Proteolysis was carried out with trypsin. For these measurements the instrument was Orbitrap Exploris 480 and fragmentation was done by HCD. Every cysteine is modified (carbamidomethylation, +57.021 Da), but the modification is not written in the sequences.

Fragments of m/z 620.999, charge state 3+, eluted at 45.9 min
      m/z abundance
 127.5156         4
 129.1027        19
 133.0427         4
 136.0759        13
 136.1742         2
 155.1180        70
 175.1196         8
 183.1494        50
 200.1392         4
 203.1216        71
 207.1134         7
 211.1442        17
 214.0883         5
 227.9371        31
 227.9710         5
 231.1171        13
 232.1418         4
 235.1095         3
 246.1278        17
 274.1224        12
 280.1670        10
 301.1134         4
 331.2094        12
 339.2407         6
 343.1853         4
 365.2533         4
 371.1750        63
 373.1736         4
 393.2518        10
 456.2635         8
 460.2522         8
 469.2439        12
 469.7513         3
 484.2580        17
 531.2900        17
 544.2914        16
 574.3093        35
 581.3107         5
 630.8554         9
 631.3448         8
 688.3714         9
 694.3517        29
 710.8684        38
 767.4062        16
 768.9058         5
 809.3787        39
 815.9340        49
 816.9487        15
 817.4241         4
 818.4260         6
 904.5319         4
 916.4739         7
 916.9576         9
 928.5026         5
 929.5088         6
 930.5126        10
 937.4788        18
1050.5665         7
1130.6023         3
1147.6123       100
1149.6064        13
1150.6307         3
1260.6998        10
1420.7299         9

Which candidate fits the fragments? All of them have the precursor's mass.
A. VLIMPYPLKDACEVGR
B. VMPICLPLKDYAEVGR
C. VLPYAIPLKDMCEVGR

(B)
Matched fragment ions of the b and y series: 4 for A, 19 for B and 4 for C.

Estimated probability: 0.99
Fragment assignments:
imm. C(cam): 133.0427
imm. Y: 136.0759
y(1): 175.1196
internal PI-CO: 183.1494
a(2): 203.1216
internal YA-CO: 207.1134
internal PI: 211.1442
b(2): 231.1171
y(2): 232.1418
internal YA: 235.1095
internal IC-CO: 246.1278
internal IC: 274.1224
y(3): 331.2094
internal PLK: 339.2407
internal PIC: 371.1750
y(4): 460.2522
y(8)++: 469.2439
internal PICL: 484.2580
y(5): 531.2900
y(14)+++: 544.2914
y(10)++: 574.3093
internal PICLP: 581.3107
y(11)++: 630.8554
internal PLKDYA: 688.3714
y(6): 694.3517
y(12)++: 710.8684
y(13)++: 767.4062
y(7): 809.3787
y(14)++: 815.9340
y(8): 937.4788
y(9): 1050.5665
y(10)-NH3: 1130.6023
y(10): 1147.6123
b(10)-H2O: 1149.6064
y(11): 1260.6998
y(12): 1420.7299